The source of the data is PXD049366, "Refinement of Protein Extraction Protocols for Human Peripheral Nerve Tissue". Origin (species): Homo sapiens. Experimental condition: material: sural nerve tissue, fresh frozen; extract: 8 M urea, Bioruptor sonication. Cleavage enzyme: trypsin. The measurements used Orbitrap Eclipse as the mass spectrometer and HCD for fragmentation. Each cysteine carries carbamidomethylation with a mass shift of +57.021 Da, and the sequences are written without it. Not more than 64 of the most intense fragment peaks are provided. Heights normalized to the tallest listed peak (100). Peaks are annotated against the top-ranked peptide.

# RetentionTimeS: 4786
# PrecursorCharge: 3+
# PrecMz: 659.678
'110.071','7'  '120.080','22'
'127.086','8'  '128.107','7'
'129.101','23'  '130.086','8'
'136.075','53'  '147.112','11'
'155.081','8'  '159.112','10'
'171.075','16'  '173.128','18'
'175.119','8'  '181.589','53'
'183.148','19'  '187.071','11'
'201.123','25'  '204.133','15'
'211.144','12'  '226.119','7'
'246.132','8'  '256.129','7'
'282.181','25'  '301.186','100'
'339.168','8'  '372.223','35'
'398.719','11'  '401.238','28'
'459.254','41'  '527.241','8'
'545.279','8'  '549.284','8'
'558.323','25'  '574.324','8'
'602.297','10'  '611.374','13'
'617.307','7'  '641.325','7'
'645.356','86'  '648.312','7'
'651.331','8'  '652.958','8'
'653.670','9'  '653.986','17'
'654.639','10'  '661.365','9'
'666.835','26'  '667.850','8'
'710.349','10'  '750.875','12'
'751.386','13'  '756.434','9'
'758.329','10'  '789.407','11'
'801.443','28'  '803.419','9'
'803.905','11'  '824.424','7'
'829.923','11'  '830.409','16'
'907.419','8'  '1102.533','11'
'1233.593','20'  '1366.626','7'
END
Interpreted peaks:
y1	147.112
y2	204.133
y3	301.186
y4	372.223
y5	459.254
y6	558.323
y7	645.356
y9	801.443
y12	1102.533
y13 2+	602.297
b2	201.123
b4	401.238
b6	611.374
b12	1233.593
y1-H2O	129.101
y1-NH3	130.086
y17-H2O 2+	830.409
b3-H2O	282.181
b7-H2O	756.434
a2	173.128
precursor-H2O 3+	653.670
internal-PG-CO	127.086
internal-PG	155.081
internal-PI-CO	183.148
internal-GE	187.071
internal-PI	211.144
internal-APG	226.119
internal-SAP	256.129
imm Y	136.075
Plausible peptides:
1) VTVTPIYTDGEGVSVSAPGK (confidence 99%)
Modifications: none; Theoretical neutral mass: 1976.0102 Da; Backbone bonds with an ion: 14 of 19; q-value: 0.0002; Source protein: Collagen alpha-1(XIV) chain (COL14A1, Q05707); Protein positions: 806-825; Measured neutral mass: 1976.012 Da